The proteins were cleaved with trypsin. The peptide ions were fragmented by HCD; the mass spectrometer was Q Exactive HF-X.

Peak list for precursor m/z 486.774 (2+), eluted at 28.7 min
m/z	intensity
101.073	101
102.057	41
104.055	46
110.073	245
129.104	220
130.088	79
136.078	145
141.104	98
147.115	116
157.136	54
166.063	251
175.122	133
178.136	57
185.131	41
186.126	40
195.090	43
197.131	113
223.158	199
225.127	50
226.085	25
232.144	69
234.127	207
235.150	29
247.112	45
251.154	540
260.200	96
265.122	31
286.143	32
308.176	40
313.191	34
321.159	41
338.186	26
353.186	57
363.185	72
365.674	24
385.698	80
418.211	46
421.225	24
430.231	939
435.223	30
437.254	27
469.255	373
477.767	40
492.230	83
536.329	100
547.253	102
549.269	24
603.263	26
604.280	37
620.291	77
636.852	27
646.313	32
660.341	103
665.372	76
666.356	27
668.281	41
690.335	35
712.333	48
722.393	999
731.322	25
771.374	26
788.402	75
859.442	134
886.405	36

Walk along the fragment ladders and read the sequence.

The precursor ion at m/z 486.774 carries charge 2+, so its neutral mass is 971.533 Da.

Start at 19.018 (water plus a proton) and follow the y series from the C-terminus:
y1 175.122: +156.104 = R
y2 338.186: +163.064 = Y
y3 437.254: +99.068 = V
y4 536.329: +99.075 = V
y5 665.372: +129.043 = E
y6 722.393: +57.021 = G
End of the y ladder to MH+: 250.15 = a gap consistent with H + L/I

b-ion ladder, read starting at the N-terminus, from a single proton (1.007):
b2 251.154: +250.147 = a gap consistent with H + L/I
b3 308.176: +57.022 = G

Sequence with mass gaps: [250.147]GEVVYR.

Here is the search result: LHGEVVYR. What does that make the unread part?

- LH: calculated 250.143, observed 250.147
Its calculated mass is 971.519 Da, and the precursor gives 971.533.

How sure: 0.99
Explained peaks: {"imm(E)": 102.057, "imm(H)": 110.073, "imm(Y)": 136.078, "y1+": 175.122, "int(HG)": 195.090, "a2+": 223.158, "b2+": 251.154, "int(GEV)": 286.143, "b3+": 308.176, "y2-NH3+": 321.159, "y2+": 338.186, "y6-NH3++": 353.186, "y7-H2O++": 421.225, "y7++": 430.231, "y3+": 437.254, "precursor-H2O++": 477.767, "y4+": 536.329, "y5+": 665.372, "y6+": 722.393}